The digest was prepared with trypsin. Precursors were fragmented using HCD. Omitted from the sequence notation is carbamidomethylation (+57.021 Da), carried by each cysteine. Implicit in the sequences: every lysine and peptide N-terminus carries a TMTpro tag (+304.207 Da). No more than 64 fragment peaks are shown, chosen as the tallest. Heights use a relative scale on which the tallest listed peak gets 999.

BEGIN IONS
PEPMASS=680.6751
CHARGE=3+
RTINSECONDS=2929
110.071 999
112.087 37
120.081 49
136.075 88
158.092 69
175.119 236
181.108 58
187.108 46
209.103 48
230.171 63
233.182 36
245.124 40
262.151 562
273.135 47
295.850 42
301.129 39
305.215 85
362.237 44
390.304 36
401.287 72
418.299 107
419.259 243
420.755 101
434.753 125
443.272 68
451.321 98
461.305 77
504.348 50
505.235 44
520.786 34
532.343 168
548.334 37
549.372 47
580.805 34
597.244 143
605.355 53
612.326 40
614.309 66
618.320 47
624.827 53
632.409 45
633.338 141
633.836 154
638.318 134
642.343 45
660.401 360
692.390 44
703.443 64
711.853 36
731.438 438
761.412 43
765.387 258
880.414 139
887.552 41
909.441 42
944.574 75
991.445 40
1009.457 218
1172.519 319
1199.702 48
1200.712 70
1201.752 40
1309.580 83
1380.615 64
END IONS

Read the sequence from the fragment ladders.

The neutral mass is 2039.003 Da for the 3+ precursor at m/z 680.6751.

Stepping through the y ions from the C-terminus, beginning from water plus a proton (19.018):
y1 175.119: +156.101 = R
y2 262.151: +87.032 = S
y4 505.235: +243.084 = a gap, perhaps D + Q, or E + N, or G + W
y5 618.320: +113.085 = L/I
y6 765.387: +147.067 = F
y7 880.414: +115.027 = D
y8 1009.457: +129.043 = E
y9 1172.519: +163.062 = Y
y10 1309.580: +137.061 = H
y11 1380.615: +71.035 = A
Remainder from the last y ion to MH+: 659.40 = a gap (residues unknown)

b ladder, starting at 1.007 for a proton, read from the N-terminus:
b1 419.259: +418.252 = N with the terminal +304.21
b2 532.343: +113.084 = L/I
b3 660.401: +128.058 = Q
b4 731.438: +71.037 = A

Reading, N- to C-terminus: NLQAHYEDFL<gap 243.084>SR (unresolved stretches are given as masses). Any L could be I.

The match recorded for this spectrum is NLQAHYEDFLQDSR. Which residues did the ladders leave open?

243.084: QD, 243.086 by calculation
Whole peptide: calculated 2039.003 Da, measured 2039.003.

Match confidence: very high
Peaks accounted for: [(175.119, "y1"), (262.151, "y2"), (505.235, "y4"), (618.320, "y5"), (765.387, "y6"), (880.414, "y7"), (1009.457, "y8"), (1172.519, "y9"), (1309.580, "y10"), (1380.615, "y11"), (419.259, "b1"), (532.343, "b2"), (660.401, "b3"), (731.438, "b4"), (434.753, "b5(2+)"), (580.805, "b7(2+)"), (638.318, "b8(2+)"), (711.853, "b9(2+)"), (158.092, "y1-NH3"), (245.124, "y2-NH3"), (991.445, "y8-H2O"), (504.348, "a2"), (632.409, "a3"), (703.443, "a4"), (181.108, "internal AH-CO"), (209.103, "internal AH"), (273.135, "internal HY-CO"), (301.129, "internal HY"), (110.071, "Imm-H"), (112.087, "Imm-R-NH3"), (120.081, "Imm-F"), (136.075, "Imm-Y"), (305.215, "intact tag")]